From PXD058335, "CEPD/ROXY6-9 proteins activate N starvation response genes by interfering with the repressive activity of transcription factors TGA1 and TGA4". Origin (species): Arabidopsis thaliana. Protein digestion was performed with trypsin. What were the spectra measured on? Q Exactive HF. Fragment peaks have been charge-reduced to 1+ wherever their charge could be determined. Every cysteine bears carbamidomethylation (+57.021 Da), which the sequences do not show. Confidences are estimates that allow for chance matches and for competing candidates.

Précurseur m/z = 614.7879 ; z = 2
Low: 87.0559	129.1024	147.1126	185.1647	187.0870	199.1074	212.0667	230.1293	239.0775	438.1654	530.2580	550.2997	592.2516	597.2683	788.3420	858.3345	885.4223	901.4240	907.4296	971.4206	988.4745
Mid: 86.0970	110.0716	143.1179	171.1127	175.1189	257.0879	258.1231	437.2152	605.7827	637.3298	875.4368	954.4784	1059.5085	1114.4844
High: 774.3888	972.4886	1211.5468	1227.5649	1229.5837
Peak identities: y_1+ +R 175.1189; y_3+ +FD 437.2152; y_4+ +I 550.2997; y_5+ +S 637.3298; y_6+ +H 774.3888; y_7+ +T 875.4368; y_8+ +P 972.4886; b_3+ +[+27.9949]-GGN 257.0879; b_6+ +PTH 592.2516; y_8-H2O+ 954.4784; b_3-H2O+ 239.0775; b_5-NH3+ 438.1654; parent-H2O++ 605.7827; PT-CO internal 171.1127; PT internal 199.1074; immonium L/I 86.0970; immonium N 87.0559; immonium H 110.0716
Rank 1: [+27.9949]-GGNPTHSIFDR
Certainty: 75%
Precursor neutral mass: 1227.561 Da